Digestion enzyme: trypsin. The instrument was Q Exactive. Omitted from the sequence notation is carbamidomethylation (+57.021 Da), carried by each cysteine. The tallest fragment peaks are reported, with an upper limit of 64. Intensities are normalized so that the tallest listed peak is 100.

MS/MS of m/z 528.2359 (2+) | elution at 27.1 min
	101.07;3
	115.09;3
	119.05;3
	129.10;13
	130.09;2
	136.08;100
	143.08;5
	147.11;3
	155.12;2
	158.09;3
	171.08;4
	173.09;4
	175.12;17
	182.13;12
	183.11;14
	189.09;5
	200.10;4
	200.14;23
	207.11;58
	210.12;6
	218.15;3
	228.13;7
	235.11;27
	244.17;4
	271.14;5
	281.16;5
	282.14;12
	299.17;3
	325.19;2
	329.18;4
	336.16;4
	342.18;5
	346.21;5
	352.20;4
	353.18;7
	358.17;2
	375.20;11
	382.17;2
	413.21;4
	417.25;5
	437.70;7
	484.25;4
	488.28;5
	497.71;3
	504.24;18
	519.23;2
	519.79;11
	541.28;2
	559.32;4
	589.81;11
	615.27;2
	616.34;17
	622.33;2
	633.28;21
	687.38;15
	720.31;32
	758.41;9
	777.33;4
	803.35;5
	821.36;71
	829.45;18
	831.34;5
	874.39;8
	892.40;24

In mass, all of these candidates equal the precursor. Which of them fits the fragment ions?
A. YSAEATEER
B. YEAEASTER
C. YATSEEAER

Option C, YATSEEAER. A count of matched b and y ions gives 2 for A, 3 for B and 9 for C.

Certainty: firm, 99%
Fragment matches: 136.08 is imm Y | 821.36 is y7 | 207.11 is a2 | 720.31 is y6 | 235.11 is b2 | 892.40 is y8 | 633.28 is y5 | 504.24 is y4 | 175.12 is y1 | 375.20 is y3 | 874.39 is y8-H2O | 437.70 is y8-H2O++ | 189.09 is TS internal | 803.35 is y7-H2O | 171.08 is TS-H2O internal | 173.09 is AT internal | 336.16 is b3 | 158.09 is y1-NH3 | 615.27 is y5-H2O | 358.17 is y3-NH3 | 519.23 is p-H2O++